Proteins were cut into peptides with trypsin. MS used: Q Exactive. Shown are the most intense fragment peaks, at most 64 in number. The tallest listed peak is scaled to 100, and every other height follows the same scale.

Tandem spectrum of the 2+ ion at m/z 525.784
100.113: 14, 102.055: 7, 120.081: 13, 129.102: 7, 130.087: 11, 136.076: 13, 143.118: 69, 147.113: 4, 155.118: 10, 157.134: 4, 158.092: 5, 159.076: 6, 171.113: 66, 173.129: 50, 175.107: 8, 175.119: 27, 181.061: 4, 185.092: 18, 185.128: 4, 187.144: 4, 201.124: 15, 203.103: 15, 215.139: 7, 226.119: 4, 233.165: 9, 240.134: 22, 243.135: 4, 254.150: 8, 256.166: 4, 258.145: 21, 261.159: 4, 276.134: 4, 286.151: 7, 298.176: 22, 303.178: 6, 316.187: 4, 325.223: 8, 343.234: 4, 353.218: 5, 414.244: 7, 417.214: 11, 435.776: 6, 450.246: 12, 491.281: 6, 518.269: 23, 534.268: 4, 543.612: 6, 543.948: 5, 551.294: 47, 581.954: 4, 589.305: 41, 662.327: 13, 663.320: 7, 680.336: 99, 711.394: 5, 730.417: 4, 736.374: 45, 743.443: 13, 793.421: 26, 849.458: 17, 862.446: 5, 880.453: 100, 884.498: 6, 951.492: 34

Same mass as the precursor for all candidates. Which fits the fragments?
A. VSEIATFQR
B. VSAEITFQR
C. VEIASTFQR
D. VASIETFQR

Candidate D, VASIETFQR. How many b and y ions does each candidate match? 5 for A, 7 for B, 5 for C and 10 for D.

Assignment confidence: almost certain, 99%
Ion assignments: imm E = 102.055 | imm F = 120.081 | a2 = 143.118 | y1-NH3 = 158.092 | AS internal = 159.076 | b2 = 171.113 | SI-CO internal = 173.129 | y1 = 175.119 | SI internal = 201.124 | IE-CO internal = 215.139 | b3-H2O = 240.134 | IE internal = 243.135 | b3 = 258.145 | FQ internal = 276.134 | y2-NH3 = 286.151 | y2 = 303.178 | b4-H2O = 353.218 | y3 = 450.246 | y4-NH3 = 534.268 | y4 = 551.294 | y5-H2O = 662.327 | y5 = 680.336 | y6 = 793.421 | y7-H2O = 862.446 | y7 = 880.453 | y8 = 951.492